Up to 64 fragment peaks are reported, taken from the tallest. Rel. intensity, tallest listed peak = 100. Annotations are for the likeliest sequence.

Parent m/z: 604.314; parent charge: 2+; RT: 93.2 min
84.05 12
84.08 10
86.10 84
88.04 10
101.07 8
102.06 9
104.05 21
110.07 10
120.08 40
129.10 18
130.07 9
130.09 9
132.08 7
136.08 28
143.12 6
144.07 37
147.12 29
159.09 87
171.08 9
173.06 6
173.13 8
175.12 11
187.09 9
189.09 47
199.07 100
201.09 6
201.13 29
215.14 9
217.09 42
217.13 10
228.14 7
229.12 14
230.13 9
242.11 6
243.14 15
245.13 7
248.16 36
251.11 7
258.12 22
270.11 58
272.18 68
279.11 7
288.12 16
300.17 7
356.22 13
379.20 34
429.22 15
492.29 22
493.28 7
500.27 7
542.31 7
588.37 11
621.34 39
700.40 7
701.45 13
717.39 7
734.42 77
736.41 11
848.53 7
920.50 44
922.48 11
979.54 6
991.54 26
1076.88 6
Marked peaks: 147.12: y(1) +K | 248.16: y(2) +T | 379.20: y(3) +M | 492.29: y(4) +I | 621.34: y(5) +E | 734.42: y(6) +L | 920.50: y(7) +W | 991.54: y(8) +A | 217.09: b(2) +DT | 288.12: b(3) +A | 129.10: y(1)-H2O | 130.09: y(1)-NH3 | 717.39: y(6)-NH3 | 199.07: b(2)-H2O | 270.11: b(3)-H2O | 88.04: a(1) | 189.09: a(2) | 215.14: LE-CO internal | 230.13: AW-CO internal | 243.14: LE internal | 245.13: IM internal | 258.12: AW internal | 300.17: WL internal | 356.22: LEI internal | 429.22: WLE internal | 542.31: WLEI internal | 84.05: imm. E-H2O | 84.08: imm. K-NH3 | 86.10: imm. L/I | 102.06: imm. E | 104.05: imm. M | 159.09: imm. W
Likeliest peptide: DTAWLEIMTK, confident
Monoisotopic mass: 1206.5955 Da
Intensity explained: 69%
Bond coverage: 8 of 9
Neutral mass: 1206.613 Da
Cleavage: one end was not made by the enzyme

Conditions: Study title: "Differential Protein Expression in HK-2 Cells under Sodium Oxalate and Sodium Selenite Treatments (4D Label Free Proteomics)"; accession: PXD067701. The sample comes from Homo sapiens. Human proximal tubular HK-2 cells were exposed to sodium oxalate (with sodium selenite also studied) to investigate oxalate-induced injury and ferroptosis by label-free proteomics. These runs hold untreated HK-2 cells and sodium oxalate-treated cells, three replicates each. Sample details: strain: HK-2; material: cells; treatment: sodium oxalate. Proteins were cut into peptides with trypsin. Spectra were acquired by HCD fragmentation; the instrument was Q Exactive.